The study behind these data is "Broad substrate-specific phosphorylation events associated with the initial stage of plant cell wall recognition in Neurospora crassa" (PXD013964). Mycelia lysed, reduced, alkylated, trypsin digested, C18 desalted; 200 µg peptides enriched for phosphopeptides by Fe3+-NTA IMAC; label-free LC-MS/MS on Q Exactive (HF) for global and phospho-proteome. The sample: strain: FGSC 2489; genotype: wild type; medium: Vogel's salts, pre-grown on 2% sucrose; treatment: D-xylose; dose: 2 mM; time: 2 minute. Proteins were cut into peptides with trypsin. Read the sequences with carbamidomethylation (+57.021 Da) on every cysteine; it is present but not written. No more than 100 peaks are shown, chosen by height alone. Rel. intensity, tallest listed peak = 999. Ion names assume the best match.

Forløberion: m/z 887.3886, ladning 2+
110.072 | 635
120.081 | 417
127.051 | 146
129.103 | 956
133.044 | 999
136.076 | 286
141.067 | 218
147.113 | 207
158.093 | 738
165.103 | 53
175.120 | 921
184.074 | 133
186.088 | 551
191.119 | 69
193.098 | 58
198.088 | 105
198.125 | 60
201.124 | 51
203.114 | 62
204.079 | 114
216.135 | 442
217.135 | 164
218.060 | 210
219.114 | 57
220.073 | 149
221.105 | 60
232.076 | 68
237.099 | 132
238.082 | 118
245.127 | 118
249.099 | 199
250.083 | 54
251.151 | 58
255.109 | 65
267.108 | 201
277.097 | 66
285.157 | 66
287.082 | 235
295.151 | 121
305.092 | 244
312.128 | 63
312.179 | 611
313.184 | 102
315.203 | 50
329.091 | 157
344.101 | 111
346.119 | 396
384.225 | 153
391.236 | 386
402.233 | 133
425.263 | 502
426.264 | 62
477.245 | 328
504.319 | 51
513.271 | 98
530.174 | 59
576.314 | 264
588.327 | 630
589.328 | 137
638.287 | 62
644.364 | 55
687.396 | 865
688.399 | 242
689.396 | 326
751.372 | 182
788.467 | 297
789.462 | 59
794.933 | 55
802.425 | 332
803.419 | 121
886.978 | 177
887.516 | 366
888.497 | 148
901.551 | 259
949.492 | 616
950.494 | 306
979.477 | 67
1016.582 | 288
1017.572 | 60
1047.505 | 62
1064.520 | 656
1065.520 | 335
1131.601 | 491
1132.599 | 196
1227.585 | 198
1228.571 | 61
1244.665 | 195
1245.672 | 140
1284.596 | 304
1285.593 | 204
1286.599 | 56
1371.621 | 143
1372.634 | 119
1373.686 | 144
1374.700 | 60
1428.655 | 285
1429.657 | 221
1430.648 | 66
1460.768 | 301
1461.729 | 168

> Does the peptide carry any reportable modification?
No, nothing to report.

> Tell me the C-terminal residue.
Arginine, R.

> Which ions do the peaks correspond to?
175.120 y1 | 312.179 y2 | 425.263 y3 | 588.327 y4 | 687.396 y5 | 802.425 y6 | 949.492 y7 | 1064.520 y8 | 1227.585 y9 | 1284.596 y10 | 1428.655 y12 | 186.088 b2 | 346.119 b3 | 295.151 y2-NH3 | 329.091 b3-NH3 | 158.093 a2 | 204.079 int AC-CO | 218.060 int CG | 232.076 int AC | 251.151 int LH | 287.082 int CGS-H2O | 305.092 int CGS | 110.072 imm(H) | 120.081 imm(F) | 133.044 imm(C(cam)) | 136.076 imm(Y) | 313.184 y2 M+1 | 426.264 y3 M+1 | 589.328 y4 M+1 | 688.399 y5 M+1 | 950.494 y7 M+1 | 1065.520 y8 M+1 | 1285.593 y10 M+1 | 1286.599 y10 M+2 | 1429.657 y12 M+1 | 1430.648 y12 M+2

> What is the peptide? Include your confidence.
1) NACGSGYDFDVYLHR (99%)

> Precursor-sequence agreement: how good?
The calculated m/z equals 887.3861; accordingly, the error equals +2.8 ppm.